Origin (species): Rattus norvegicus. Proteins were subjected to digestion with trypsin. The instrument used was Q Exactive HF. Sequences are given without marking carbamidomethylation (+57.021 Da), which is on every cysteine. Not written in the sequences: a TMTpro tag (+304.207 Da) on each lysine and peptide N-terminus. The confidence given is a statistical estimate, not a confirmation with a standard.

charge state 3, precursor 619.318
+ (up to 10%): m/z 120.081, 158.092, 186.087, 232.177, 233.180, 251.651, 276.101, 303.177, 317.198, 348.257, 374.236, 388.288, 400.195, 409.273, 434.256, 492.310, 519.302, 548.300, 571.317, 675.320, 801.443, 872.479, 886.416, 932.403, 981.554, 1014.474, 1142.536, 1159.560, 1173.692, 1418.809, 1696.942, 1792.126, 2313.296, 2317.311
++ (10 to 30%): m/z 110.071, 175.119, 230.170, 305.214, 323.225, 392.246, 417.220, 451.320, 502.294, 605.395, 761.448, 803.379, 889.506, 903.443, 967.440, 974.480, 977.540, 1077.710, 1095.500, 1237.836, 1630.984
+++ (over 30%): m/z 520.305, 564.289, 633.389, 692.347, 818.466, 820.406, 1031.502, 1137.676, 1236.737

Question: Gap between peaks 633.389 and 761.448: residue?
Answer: The observed gap, 128.059, agrees with the residue mass of glutamine (Q), 128.059.

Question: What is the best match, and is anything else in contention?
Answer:
1) SQLQGAM[+15.9949]QQFNQR (near certain)

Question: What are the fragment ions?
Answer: imm. F = 120.081 | y_1-NH3 = 158.092 | y_1 = 175.119 | QG internal = 186.087 | M[+15.9949]Q internal = 276.101 | y_2 = 303.177 | intact tag = 305.214 | b_1 = 392.246 | y_3-NH3 = 400.195 | y_3 = 417.220 | a_2 = 492.310 | b_2-H2O = 502.294 | b_2 = 520.305 | y_4 = 564.289 | a_3 = 605.395 | b_3 = 633.389 | y_5-NH3 = 675.320 | y_5 = 692.347 | b_4 = 761.448 | b_5-NH3 = 801.443 | y_6-NH3 = 803.379 | b_5 = 818.466 | y_6 = 820.406 | b_6-NH3 = 872.479 | b_6 = 889.506 | y_7-CH4SO = 903.443 | y_7 = 967.440 | y_8-CH4SO = 974.480 | y_9-CH4SO = 1031.502 | y_9 = 1095.500 | y_10-CH4SO = 1159.560

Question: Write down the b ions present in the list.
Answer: b1, b2, b3, b4, b5 and b6.

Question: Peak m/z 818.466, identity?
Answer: Assignment for m/z 818.466: b_5, i.e. the first 5 residues (SQLQG), charge 1+.

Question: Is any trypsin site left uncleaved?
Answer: No missed sites.